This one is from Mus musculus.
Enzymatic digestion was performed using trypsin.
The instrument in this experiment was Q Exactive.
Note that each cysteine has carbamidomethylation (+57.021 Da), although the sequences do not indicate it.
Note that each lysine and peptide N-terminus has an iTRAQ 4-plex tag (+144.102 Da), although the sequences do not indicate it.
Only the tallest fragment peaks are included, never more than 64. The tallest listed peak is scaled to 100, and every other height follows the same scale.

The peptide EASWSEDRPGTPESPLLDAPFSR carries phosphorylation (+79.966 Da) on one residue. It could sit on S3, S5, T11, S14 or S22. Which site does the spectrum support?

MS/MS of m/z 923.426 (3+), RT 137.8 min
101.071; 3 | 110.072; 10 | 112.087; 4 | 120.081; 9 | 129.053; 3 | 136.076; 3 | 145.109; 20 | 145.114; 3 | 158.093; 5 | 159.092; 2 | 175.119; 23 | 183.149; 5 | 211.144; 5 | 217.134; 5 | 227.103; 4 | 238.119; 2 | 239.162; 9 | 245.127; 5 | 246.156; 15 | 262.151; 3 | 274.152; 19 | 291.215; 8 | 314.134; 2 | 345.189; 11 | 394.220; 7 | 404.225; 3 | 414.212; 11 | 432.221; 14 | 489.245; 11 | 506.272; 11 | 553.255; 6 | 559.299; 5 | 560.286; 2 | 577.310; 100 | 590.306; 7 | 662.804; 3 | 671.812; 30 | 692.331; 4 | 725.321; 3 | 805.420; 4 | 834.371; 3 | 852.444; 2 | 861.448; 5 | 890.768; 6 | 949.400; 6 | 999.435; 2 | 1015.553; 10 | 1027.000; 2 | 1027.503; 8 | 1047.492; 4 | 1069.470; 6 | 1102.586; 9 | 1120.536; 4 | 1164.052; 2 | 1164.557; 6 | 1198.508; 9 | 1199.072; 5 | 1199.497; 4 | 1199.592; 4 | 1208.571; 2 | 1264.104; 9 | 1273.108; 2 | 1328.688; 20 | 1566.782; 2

The ion evidence from y10 at 1102.586 and y12 at 1328.688 matches a modified T11 and not a modification on S14. Judged by b8^2 at 553.255, b6 at 834.371 and b7 at 949.400, the fit is to T11 and not to S5. With the modification on T11 there is a fit to b3 at 432.221, b8^2 at 553.255 and b7 at 949.400; with it on S3 there is not. Result: site T11, EASWSEDRPGT[+79.9663]PESPLLDAPFSR.

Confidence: confident, 99%
Labelled peaks: 112.087 is Imm-R-NH3, 120.081 is Imm-F, 145.109 is intact tag, 158.093 is y1-NH3, 159.092 is Imm-W, 175.119 is y1, 183.149 is int. PL-CO, 211.144 is int. PL, 227.103 is int. PE, 245.127 is y2-NH3, 246.156 is a1, 262.151 is y2, 274.152 is b1, 314.134 is int. PES, 345.189 is b2, 404.225 is a3, 414.212 is b3-H2O, 432.221 is b3, 489.245 is y4-NH3, 506.272 is y4, 553.255 is b8^2, 559.299 is y5-H2O, 560.286 is y5-NH3, 577.310 is y5, 671.812 is b11-H3PO4^2, 692.331 is y6, 805.420 is y7, 834.371 is b6, 861.448 is y16-H3PO4^2, 890.768 is precursor-H3PO4^3, 949.400 is b7, 1015.553 is y9, 1027.000 is y19-H3PO4^2, 1047.492 is b18-H3PO4^2, 1102.586 is y10, 1199.072 is y22-H3PO4^2, 1328.688 is y12